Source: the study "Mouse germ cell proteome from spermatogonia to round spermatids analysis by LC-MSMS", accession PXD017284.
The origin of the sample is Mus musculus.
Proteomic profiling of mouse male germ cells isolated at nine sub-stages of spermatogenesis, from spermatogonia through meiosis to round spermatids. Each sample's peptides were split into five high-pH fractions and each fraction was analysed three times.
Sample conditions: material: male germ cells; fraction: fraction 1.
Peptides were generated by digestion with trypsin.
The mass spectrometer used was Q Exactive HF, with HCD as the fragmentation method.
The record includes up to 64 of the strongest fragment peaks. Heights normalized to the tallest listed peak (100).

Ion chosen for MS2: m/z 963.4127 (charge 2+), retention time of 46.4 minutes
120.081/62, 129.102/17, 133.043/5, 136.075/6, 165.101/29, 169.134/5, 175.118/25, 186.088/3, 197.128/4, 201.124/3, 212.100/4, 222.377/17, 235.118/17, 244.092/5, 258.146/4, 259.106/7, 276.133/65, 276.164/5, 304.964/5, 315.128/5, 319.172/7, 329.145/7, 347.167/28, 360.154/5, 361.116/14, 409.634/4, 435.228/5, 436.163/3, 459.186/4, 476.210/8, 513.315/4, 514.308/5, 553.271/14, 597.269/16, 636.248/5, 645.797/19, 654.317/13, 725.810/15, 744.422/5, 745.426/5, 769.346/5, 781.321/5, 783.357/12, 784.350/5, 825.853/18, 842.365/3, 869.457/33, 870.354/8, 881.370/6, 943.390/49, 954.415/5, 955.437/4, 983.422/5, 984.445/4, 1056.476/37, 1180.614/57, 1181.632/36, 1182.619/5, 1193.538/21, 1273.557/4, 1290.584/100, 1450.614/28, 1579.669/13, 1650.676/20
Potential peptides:
* FQAEC(+57.02)PHLC(+57.02)ETSFSGR: firm, 99%
PTMs: carbamidomethylation on C5 and carbamidomethylation on C9
Theoretical neutral mass: 1924.8196 Da
Mass error: -4.6 ppm
Explained intensity: 69%
Backbone bonds with an ion: 12 of 15
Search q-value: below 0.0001
Neutral mass: 1924.811 Da
Residues the ladder does not order: F1-Q2, S12-F13, S14-G15
Annotation:
| m/z | ion |
|---|---|
| 1290.584 | y11 |
| 276.133 | b2 |
| 120.081 | Imm-F |
| 943.390 | y8 |
| 1056.476 | y9 |
| 347.167 | b3 |
| 1450.614 | y12 |
| 175.118 | y1 |
| 1193.538 | y10 |
| 1650.676 | y14 |
| 645.797 | y11^2 |
| 825.853 | y14^2 |
| 235.118 | int(PH) |
| 597.269 | y10^2 |
| 725.810 | y12^2 |
| 361.116 | int(AEC(+57.02)) |
| 553.271 | y5 |
| 1579.669 | y13 |
| 654.317 | y6 |
| 783.357 | y7 |
| 870.354 | b7 |
| 476.210 | b4 |
| 319.172 | y3 |
| 329.145 | int(QAE) |
| 259.106 | b2-NH3 |
| 881.370 | y15-NH3^2 |
| 133.043 | Imm-C(cam) |
| 954.415 | p-H2O^2 |
| 781.321 | y13-H2O^2 |
| 983.422 | b8 |
| 636.248 | b5 |
| 459.186 | b4-NH3 |
| 1273.557 | y11-NH3 |
| 955.437 | a8 |